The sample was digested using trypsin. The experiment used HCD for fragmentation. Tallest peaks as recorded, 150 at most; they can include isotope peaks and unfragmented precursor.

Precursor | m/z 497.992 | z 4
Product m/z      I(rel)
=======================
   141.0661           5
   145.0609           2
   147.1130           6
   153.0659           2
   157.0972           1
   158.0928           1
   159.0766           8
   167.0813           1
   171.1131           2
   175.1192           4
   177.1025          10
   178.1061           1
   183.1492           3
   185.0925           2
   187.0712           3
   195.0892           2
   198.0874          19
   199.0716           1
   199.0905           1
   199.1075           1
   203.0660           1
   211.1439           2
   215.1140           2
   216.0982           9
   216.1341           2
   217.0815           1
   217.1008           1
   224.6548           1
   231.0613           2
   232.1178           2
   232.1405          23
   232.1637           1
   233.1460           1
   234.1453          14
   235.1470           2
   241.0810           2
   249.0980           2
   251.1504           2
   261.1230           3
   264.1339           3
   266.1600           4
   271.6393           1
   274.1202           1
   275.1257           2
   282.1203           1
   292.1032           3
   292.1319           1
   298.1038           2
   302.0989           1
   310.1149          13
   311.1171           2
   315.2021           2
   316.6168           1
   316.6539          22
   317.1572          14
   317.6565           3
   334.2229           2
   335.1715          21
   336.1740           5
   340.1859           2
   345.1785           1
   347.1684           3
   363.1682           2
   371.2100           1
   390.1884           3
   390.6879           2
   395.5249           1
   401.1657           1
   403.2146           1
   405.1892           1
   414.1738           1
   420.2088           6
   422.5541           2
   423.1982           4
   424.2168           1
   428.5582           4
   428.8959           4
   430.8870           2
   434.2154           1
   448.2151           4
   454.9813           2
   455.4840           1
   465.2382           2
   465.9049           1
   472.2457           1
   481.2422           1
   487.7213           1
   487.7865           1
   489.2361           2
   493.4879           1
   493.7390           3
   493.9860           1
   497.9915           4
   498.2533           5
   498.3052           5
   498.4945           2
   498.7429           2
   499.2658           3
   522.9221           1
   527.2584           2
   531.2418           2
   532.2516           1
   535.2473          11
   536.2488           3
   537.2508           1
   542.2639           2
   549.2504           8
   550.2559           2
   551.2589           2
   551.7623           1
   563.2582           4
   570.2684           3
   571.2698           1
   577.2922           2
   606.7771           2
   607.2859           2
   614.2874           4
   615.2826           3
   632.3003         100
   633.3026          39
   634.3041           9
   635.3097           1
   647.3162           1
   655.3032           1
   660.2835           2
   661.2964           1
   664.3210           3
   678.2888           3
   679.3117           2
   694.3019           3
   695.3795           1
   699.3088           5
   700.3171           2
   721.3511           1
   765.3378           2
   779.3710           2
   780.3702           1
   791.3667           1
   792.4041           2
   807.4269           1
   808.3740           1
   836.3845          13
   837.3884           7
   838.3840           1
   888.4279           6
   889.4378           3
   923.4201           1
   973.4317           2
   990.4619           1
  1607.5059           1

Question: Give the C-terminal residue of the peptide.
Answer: K (lysine).

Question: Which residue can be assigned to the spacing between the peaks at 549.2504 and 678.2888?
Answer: The gap amounts to 129.0384; the matching residue is glutamate (E) at residue mass 129.0426.

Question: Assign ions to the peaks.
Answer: y1 +K 147.1130; y2 +S 234.1453; y4 +GE 420.2088; y5 +E 549.2504; y5 2+ 275.1257; y6 +E 678.2888; y7 +L 791.3667; y8 +P 888.4279; y10 2+ +HK 577.2922; y11 3+ +H 430.8870; y13 3+ +FE 522.9221; y15 4+ +HL 454.9813; b3 +DGH 310.1149; b4 +L 423.1982; b5 +F 570.2684; b6 +E 699.3088; b7 +H 836.3845; b8 +H 973.4317; b9 2+ +K 551.2589; y2-H2O 216.1341; y3-H2O 345.1785; y5-H2O 531.2418; y6-H2O 660.2835; b3-H2O 292.1032; b4-H2O 405.1892; b9-H2O 2+ 542.2639; b11-H2O 2+ 647.3162; a2 145.0609; a3 282.1203; a7 808.3740; parent-H2O 4+ 493.4879; parent-NH3 4+ 493.7390; parent 4+ 497.9915; int(PLE) 340.1859; int(FEH) 414.1738; int(HLFE) 527.2584; y2 isotope 235.1470; b3 isotope 311.1171; parent-NH3 4+ isotope 493.9860; y5 isotope 550.2559; b9 2+ isotope 551.7623; b5 isotope 571.2698; b6 isotope 700.3171; b7 isotope 837.3884; b7 2nd isotope 838.3840; y8 isotope 889.4378

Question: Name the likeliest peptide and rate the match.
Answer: {"DGHLFEHHKPLEEGESK": "99%"}